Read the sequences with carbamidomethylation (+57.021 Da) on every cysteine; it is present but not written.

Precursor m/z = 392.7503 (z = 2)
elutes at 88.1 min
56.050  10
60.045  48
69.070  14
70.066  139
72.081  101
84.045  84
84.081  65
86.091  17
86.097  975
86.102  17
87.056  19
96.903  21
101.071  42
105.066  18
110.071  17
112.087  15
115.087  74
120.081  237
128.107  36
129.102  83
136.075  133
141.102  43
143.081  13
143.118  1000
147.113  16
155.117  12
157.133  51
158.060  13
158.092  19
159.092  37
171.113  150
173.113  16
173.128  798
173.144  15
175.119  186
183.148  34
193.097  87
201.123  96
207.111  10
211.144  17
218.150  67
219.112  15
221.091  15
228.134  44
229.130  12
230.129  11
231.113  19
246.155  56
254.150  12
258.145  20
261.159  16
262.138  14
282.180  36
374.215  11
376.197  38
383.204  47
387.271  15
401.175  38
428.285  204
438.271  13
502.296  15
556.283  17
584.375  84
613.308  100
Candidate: SIGVPLAK
Conf.: very likely, 95%
Alternatives: -
PTMs: none; Molecular formula: C36H65N9O10; Precursor mass error: +0.8 ppm; Bond coverage: 5 of 7; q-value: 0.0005; Precursor neutral mass: 783.486 Da
Fragment annotation:
ion	m/z
a1	60.045
P immonium	70.066
V immonium	72.081
K-NH3 immonium	84.081
L/I immonium	86.097
y1-H2O	129.102
internal-IG-CO	143.118
y1	147.113
internal-IG	171.113
a2	173.128
internal-PL-CO	183.148
b2	201.123
internal-PL	211.144
y2	218.150
internal-GVP	254.150
b3	258.145
internal-PLA	282.180
y4	428.285
y6	584.375

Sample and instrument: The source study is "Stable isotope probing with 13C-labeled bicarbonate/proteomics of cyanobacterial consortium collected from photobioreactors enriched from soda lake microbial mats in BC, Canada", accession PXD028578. Sample details: organism: cyanobacterial consortium (Candidatus Phormidium alkaliphilum with heterotrophic bacteria); material: cell pellet; treatment: 13C-bicarbonate (2% 13C); setting: stirred photobioreactor, 16:8 h light:dark. Digestion: trypsin. The instrument in this experiment was Q Exactive; ions were fragmented by HCD.